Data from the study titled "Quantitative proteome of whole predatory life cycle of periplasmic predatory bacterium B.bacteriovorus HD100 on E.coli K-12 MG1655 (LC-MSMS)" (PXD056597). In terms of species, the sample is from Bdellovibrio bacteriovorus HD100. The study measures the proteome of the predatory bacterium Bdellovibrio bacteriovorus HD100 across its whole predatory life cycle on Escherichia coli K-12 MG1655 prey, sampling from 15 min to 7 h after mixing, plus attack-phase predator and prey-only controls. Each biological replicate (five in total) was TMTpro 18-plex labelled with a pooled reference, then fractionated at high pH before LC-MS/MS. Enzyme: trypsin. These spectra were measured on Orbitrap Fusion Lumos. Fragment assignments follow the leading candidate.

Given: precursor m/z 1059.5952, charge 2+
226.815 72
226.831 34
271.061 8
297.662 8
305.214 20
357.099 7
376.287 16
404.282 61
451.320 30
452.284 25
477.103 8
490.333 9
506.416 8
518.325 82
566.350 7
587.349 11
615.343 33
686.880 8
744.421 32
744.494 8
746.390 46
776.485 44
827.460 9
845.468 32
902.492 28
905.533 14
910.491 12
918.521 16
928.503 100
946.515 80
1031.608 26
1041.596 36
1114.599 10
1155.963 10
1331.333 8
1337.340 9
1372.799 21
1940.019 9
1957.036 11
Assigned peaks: 305.21 -> intact tag, 451.32 -> y1, 452.28 -> b1, 566.35 -> y2, 587.35 -> a2, 615.34 -> b2, 746.39 -> b3, 776.49 -> y4, 905.53 -> y5, 1114.60 -> b7, 1372.80 -> y10
Call: (tmtpro)-FYMPGTLVEPLDK(tmtpro)
Confidence: secure
PTMs: a TMTpro tag on the N-terminus and a TMTpro tag on K13
Calculated monoisotopic mass: 2117.1728 Da
Precursor error: +1.4 ppm
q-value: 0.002
From protein: Metallo-beta-lactamase superfamily protein (Bd2387, Q6MKK1)
Organism: Bdellovibrio bacteriovorus
Stretches of unproven order: P4-L7, P10-L11